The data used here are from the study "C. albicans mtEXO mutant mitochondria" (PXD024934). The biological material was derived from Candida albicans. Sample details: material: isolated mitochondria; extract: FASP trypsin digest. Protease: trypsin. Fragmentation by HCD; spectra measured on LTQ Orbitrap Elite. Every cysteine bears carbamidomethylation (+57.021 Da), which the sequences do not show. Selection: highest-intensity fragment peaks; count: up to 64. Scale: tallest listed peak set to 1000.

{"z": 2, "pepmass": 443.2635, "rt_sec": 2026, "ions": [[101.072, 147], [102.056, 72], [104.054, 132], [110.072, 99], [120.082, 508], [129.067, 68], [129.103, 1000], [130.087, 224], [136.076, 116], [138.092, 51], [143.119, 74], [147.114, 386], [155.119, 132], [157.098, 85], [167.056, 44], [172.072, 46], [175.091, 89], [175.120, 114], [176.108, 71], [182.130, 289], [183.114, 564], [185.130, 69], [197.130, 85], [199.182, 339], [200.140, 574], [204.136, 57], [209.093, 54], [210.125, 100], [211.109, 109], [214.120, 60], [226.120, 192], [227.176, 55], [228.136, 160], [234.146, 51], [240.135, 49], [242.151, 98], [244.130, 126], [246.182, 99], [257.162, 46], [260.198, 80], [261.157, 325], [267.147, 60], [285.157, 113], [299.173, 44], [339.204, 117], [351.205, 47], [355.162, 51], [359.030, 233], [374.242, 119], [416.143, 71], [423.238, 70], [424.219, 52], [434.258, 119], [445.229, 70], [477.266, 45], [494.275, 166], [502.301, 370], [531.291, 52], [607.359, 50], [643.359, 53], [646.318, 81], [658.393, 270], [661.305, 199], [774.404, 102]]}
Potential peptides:
  QVGVGALNK	almost certain
Mods: none; Elemental formula: C38H68N12O12; Calculated monoisotopic mass: 884.5080 Da; Error: +5.1 ppm; Explained intensity: 50%; Bonds covered: 6 of 8; Order not shown by the fragments: Q1-V2, G5-A6
Annotation:
y1-18: 129.103
a2: 200.140
y1: 147.114
y5: 502.301
y2: 261.157
y7: 658.393
y1-17: 130.087
b6-18: 494.275
b2: 228.136
a1: 101.072
y2-17: 244.130
y3: 374.242
p-18(2+): 434.258
b3: 285.157
b2-17: 211.109
b2-18: 210.125
internal-GAL: 242.151
b5-18: 423.238
b3-18: 267.147
internal-GVG: 214.120
b5-17: 424.219
b7-18: 607.359
a3: 257.162
internal-ALN: 299.173